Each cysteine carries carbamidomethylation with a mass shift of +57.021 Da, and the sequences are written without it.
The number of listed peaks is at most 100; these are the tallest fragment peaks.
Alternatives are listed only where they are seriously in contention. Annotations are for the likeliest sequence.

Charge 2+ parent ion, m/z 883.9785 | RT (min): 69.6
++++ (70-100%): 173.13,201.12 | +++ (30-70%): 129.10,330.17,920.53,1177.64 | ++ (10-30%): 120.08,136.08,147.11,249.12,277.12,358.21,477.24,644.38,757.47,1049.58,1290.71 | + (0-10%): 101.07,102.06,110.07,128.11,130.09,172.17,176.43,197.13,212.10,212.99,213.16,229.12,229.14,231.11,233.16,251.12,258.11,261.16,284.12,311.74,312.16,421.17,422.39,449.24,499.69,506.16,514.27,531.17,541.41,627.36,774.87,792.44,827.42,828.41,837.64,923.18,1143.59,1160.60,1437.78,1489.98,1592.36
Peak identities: 101.07 = immonium Q | 102.06 = immonium E | 120.08 = immonium F | 129.10 = y1-18 | 130.09 = y1-17 | 136.08 = immonium Y | 147.11 = y1 | 173.13 = a2 | 201.12 = b2 | 229.12 = int(VE) | 249.12 = int(EF-28) | 258.11 = int(QE) | 261.16 = y2 | 277.12 = int(EF) | 312.16 = b3-18 | 330.17 = b3 | 421.17 = int(QEY) | 449.24 = a4 | 477.24 = b4 | 514.27 = y4-17 | 627.36 = y5-17 | 644.38 = y5 | 757.47 = y6 | 920.53 = y7 | 1049.58 = y8 | 1160.60 = y9-17 | 1177.64 = y9 | 1290.71 = y10 | 1437.78 = y11
Peptide matches:
* TVEFLQEYIINRNK: secure
Mods: none
Calculated monoisotopic mass: 1765.9363 Da
Cleavages seen: 10 of 13
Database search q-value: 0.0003
Source protein: A-kinase anchor protein 8 (Akap8, Q9DBR0)
Protein positions: 426-439
Species: Mus musculus
Observed mass: 1765.942 Da
Order not shown by the fragments: T1-V2, I10-R12

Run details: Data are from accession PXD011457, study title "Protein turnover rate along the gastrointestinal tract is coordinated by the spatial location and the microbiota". Species of origin: Mus musculus. Conditions of this sample: fraction: SAX fraction pH 3. Proteolysis: trypsin. The technique used to fragment the peptides was HCD.